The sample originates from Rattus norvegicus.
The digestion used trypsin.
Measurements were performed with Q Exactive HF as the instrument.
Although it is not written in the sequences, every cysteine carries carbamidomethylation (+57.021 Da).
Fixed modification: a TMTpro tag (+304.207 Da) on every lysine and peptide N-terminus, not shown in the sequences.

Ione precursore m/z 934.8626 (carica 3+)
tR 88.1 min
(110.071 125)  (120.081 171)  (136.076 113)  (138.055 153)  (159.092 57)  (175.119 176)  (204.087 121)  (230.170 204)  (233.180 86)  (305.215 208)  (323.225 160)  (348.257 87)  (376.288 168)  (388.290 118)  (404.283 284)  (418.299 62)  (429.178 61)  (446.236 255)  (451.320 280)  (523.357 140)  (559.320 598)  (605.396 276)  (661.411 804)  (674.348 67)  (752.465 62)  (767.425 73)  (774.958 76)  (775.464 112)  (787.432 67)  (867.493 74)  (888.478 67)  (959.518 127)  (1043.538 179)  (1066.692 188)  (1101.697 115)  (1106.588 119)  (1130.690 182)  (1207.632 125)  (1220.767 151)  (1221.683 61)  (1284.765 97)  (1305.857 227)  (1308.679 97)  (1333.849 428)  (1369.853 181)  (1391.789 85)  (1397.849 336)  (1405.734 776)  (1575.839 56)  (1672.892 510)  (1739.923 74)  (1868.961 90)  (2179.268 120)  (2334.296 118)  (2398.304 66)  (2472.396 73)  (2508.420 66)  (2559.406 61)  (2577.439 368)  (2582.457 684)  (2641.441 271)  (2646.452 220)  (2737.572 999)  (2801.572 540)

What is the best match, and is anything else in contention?
VFM[+15.9949]KPGLPTTFATLDIDGVR
Estimated confidence: secure

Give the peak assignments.
120.081 immonium F; 175.119 y1; 305.215 whole tag; 376.288 a1; 404.283 b1; 446.236 y4; 523.357 a2; 559.320 y5; 674.348 y6; 787.432 y7; 888.478 y8; 959.518 y9; 1066.692 b4-CH4SO; 1106.588 y10; 1130.690 b4; 1207.632 y11; 1220.767 b6-CH4SO; 1284.765 b6; 1308.679 y12; 1333.849 b7-CH4SO; 1369.853 a7; 1397.849 b7; 1405.734 y13; 1575.839 y15; 1672.892 y16